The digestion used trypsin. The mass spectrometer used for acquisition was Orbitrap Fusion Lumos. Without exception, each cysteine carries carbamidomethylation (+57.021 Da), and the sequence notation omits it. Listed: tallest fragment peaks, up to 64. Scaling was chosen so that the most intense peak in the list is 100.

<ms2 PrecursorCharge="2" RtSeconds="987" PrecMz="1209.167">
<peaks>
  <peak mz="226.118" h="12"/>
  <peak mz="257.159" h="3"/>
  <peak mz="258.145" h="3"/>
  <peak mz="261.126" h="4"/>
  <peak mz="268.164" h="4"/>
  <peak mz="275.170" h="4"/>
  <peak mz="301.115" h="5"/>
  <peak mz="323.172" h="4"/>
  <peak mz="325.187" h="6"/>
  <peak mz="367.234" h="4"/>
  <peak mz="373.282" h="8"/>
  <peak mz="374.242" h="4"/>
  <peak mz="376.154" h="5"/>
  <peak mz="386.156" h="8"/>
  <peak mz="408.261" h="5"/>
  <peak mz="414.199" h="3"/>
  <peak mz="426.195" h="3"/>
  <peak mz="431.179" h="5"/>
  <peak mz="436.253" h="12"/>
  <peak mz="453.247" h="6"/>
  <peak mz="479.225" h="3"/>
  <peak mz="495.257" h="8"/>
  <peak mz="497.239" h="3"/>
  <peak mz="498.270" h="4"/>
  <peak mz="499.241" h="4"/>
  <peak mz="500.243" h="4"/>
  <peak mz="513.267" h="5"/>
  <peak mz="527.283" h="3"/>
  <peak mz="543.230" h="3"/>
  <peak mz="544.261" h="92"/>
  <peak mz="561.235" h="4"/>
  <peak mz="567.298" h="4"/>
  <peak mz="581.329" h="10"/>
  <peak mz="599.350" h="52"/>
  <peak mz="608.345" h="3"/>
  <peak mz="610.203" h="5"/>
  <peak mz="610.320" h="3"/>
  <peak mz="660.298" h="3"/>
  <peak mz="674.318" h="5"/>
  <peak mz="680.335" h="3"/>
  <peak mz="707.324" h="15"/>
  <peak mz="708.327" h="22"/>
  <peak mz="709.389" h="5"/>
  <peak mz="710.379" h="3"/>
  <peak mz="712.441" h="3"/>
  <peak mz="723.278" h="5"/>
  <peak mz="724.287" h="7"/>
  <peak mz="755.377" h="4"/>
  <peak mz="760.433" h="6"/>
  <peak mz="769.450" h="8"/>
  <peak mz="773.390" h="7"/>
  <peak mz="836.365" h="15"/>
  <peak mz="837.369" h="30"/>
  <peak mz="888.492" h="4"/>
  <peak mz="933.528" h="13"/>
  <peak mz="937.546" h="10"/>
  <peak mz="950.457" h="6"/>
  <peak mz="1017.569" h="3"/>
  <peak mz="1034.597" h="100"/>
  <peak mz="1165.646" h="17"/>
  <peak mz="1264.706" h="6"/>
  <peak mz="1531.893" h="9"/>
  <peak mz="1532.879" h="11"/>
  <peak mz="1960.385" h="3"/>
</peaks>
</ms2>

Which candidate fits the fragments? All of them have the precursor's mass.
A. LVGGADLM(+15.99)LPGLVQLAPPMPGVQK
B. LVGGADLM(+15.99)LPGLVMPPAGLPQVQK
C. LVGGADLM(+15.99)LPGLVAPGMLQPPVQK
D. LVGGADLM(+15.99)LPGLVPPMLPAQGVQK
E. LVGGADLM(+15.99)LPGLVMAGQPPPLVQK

Answer B: LVGGADLM(+15.99)LPGLVMPPAGLPQVQK.

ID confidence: 0.99
Peak annotations: int(PAG) 226.118, y2-H2O 257.159, y2-NH3 258.145, int(LPG) 268.164, y2 275.170, int(GGAD) 301.115, int(PPAG) 323.172, int(PQV) 325.187, int(PGLV) 367.234, y3 374.242, int(DLM(+15.99)) 376.154, int(PPAGL) 436.253, int(PQVQ) 453.247, b6-H2O 495.257, b6 513.267, y5 599.350, b7-H2O 608.345, y14-NH3++ 709.389, y6 712.441, b8-H2O 755.377, y7 769.450, b8 773.390, y9 937.546, y10-NH3 1017.569, y10 1034.597, y11 1165.646, y12 1264.706, y15 1531.893